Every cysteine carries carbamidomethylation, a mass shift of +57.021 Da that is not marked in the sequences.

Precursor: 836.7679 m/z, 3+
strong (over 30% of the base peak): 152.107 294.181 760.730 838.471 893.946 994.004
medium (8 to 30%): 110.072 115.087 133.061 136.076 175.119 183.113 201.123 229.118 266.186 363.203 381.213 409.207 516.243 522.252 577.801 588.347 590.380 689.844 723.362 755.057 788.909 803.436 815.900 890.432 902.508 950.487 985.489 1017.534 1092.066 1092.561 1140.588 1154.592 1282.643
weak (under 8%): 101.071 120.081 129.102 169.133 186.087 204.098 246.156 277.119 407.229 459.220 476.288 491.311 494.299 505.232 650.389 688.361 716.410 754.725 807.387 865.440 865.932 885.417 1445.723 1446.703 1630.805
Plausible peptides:
* IDPK[Crotonyl]SIGVGQYQHDVSQTQLAR - 0.99
Mods: crotonylation on K4
Mass error: +2.0 ppm
From protein: Protein YhgF (yhgF, P46837)
Residues: 460-481
Organism: Escherichia coli
Residues the ladder does not order: I1-D2, G9-Q10, T18-L20
Peak annotations:
imm(Q)	101.071
imm(H)	110.072
imm(Y)	136.076
y1+	175.119
internal-GQ	186.087
a2+	201.123
b2+	229.118
y2+	246.156
internal-PK[Crotonyl]-CO	266.186
internal-PK[Crotonyl]	294.181
b7-H2O++	381.213
internal-DPK[Crotonyl]	409.207
internal-PK[Crotonyl]SI	494.299
y10++	577.801
y5+	588.347
internal-PK[Crotonyl]SIGV	650.389
y6+	716.410
y12++	723.362
y20+++	760.730
y7+	803.436
y14-NH3++	807.387
y14++	815.900
y15++	865.440
y16++	893.946
y8+	902.508
y17++	950.487
y18-NH3++	985.489
y18++	994.004
y9+	1017.534
y19++	1092.066
y19++ iso1	1092.561
y20++	1140.588
y10+	1154.592
y11+	1282.643
y12+	1445.723
y14+	1630.805

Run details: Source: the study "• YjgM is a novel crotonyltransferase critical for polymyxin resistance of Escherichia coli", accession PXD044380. Biological source: Escherichia coli. Sample conditions: material: whole-cell protein; genotype: wild type; extract: crotonyl-lysine peptide enrichment. Proteolysis was carried out with trypsin. Mass spectrometer: Q Exactive. Fragmentation method: HCD.